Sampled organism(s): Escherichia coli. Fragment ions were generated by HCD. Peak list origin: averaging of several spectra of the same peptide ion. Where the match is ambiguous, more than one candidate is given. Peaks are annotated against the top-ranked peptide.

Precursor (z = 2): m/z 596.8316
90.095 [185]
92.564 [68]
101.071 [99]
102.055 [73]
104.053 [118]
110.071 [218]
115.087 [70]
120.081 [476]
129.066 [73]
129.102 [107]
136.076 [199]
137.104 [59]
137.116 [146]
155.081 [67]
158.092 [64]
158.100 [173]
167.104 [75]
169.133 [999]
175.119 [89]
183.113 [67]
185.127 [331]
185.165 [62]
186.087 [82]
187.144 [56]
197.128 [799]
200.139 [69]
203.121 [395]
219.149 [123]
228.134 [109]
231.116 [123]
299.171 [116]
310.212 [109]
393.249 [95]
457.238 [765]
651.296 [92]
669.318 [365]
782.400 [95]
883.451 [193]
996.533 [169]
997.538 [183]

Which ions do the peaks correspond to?
Imm-Q 101.071, a2 169.133, y1 185.127, b2 197.128, b3 310.212, b4-H2O 393.249, y4 457.238, y6 669.318, y7 782.400, y8 883.451, y9 996.533, y9 isotope 997.538

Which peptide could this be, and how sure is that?
PVITLPDGSQR(+10) (prob. 0.99)

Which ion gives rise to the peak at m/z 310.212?
The identity of the m/z 310.212 peak is b3: the first 3 residues (PVI), charge 1+.

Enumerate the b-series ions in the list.
b2 and b3.

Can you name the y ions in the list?
y1, y4, y6, y7, y8 and y9.